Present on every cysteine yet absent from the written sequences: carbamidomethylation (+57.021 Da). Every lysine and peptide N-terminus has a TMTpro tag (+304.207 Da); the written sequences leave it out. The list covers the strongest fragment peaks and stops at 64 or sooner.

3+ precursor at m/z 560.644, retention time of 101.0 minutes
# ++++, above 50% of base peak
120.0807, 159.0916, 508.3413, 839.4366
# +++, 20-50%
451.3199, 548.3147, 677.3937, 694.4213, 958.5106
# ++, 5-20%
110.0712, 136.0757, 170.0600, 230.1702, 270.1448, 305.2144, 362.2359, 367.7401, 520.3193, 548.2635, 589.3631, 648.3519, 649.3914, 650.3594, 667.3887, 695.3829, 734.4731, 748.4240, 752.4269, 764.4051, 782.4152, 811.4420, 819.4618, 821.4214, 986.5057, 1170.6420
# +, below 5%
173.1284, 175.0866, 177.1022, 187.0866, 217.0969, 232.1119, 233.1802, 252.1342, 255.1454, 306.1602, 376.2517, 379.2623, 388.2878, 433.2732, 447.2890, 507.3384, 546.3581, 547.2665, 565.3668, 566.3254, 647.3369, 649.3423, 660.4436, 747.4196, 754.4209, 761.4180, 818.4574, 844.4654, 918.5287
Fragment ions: immonium F = 120.0807, immonium W = 159.0916, intact tag = 305.2144, b1 = 362.2359, y1 = 451.3199, y2 = 508.3413, a2 = 520.3193, b2 = 548.3147, a3 = 667.3887, y3-NH3 = 677.3937, y3 = 694.4213, b3 = 695.3829, a4 = 754.4209, b4-H2O = 764.4051, b4 = 782.4152, a5 = 811.4420, b5-H2O = 821.4214, b5 = 839.4366, a6 = 958.5106, b6 = 986.5057
Rank 1: GWFSGFWGK, near certain
Modifications: only the fixed ones | Formula: C71[13C]14H116N14[15N]4O17 | Calculated monoisotopic mass: 1678.9117 Da | Explained intensity: 73% | Cleavages seen: 8 of 8 | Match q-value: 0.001 | Stretches of unproven order: none
Further peaks fit a co-eluting peptide: DLDVAVLVGSMPR/3 at m/z 559.32, with y5 = 547.2665, b3 = 648.3519, b4 = 747.4196, b5 = 818.4574

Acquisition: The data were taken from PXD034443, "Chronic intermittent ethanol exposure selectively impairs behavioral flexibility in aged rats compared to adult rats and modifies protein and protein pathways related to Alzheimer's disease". Species of origin: Rattus norvegicus. Young adult (8 weeks) and aged (70 weeks) rats received ethanol or water by gavage every other day ten times, then were tested for spatial memory and behavioral flexibility. Hippocampal proteomes and phosphoproteomes were compared between ethanol- and water-treated rats within each age group using TMTpro multiplexing, with one plex per age group fractionated into many runs. Recorded for this sample: material: hippocampus; time: young adult (8 weeks old at start); tmt mix: ethanol gavage and water gavage rats; fraction: 6. For digestion, trypsin was used. The peptides were measured on Q Exactive HF.